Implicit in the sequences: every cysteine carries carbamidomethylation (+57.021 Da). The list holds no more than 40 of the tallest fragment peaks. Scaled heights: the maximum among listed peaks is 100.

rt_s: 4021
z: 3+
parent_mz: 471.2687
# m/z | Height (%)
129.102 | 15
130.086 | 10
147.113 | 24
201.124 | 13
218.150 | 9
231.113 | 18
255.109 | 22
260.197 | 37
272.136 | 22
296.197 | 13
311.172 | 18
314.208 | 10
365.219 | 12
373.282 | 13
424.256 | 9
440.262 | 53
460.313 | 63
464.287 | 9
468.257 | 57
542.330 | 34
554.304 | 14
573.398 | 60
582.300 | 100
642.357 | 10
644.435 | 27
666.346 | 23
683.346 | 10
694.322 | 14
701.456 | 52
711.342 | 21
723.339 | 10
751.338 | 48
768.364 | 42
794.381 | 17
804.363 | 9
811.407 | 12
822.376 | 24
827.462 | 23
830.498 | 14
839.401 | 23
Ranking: {"DRPVNEGALSILK": "99%"}
Formula: C61H106N18O20
Intensity explained: 81%
Bond coverage: 10 of 12
Protein match: 3-hydroxyacyl-CoA dehydrogenase C-terminal domain-containing protein (g.34300, A0A1B6F8H7)
Residues: 225-237
Order not fixed by the main ion series: D1-R2, P3-V4
Assignments:
- 129.10: y1-H2O
- 130.09: y1-NH3
- 147.11: y1
- 201.12: internal LS
- 255.11: b2-NH3
- 260.20: y2
- 272.14: b2
- 311.17: internal PVN
- 314.21: y6-NH3²⁺
- 373.28: y3
- 440.26: a4
- 460.31: y4
- 468.26: b4
- 554.30: a5
- 573.40: y5
- 582.30: b5
- 644.44: y6
- 683.35: a6
- 694.32: b6-NH3
- 701.46: y7
- 711.34: b6
- 751.34: b7-NH3
- 768.36: b7
- 811.41: a8
- 822.38: b8-NH3
- 830.50: y8
- 839.40: b8

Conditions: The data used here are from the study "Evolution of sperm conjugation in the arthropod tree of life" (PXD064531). Experimental condition: organism: Cuerna striata; material: spermatostyles (pooled from several males); extract: SDS-PAGE gel slice, in-gel tryptic digest; fraction: gel slice 2. Digestion was done with trypsin. Run on Orbitrap Fusion Lumos.